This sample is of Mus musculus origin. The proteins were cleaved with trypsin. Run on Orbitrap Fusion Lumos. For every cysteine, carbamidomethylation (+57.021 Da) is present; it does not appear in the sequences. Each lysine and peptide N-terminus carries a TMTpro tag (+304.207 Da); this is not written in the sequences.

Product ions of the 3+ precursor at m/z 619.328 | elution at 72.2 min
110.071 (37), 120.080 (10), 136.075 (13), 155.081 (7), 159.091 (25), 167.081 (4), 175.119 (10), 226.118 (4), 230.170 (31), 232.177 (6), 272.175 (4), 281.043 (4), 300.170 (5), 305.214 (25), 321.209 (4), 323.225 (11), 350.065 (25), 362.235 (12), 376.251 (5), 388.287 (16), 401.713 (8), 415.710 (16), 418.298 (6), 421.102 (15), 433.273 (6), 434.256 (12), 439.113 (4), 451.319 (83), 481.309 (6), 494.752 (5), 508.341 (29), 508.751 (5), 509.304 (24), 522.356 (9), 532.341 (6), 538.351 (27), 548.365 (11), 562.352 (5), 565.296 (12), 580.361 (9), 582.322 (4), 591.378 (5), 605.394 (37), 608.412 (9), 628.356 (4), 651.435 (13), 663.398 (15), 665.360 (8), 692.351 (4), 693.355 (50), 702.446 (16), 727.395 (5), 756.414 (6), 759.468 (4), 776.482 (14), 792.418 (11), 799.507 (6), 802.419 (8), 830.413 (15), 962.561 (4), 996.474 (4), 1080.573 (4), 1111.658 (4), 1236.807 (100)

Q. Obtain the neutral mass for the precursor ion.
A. Evaluating 3 × (m/z − 1.00728) gives 1854.962 Da.

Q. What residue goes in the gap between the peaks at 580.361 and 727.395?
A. Difference 147.034, in line with methionine (M) with oxidation (residue mass 147.035).

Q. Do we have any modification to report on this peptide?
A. Yes, the peptide is modified: oxidation on M7.

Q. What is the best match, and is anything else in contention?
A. EMQHWIM(+15.99)EK
Match probability: 99%

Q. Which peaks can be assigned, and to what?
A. 110.071: H immonium; 159.091: W immonium; 305.214: cleaved tag; 415.710: b4 2+; 434.256: b1; 451.319: y1; 508.751: b5 2+; 562.352: y2-H2O; 565.296: b2; 580.361: y2; 663.398: y3-CH4SO; 665.360: a3; 693.355: b3; 727.395: y3; 776.482: y4-CH4SO; 802.419: a4; 830.413: b4; 962.561: y5-CH4SO

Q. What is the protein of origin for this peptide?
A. 45 kDa calcium-binding protein (Sdf4, Q61112), residues 121 to 129.

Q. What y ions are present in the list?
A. y1, y2 and y3.

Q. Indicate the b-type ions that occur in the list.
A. b1, b2, b3, b4 and b5.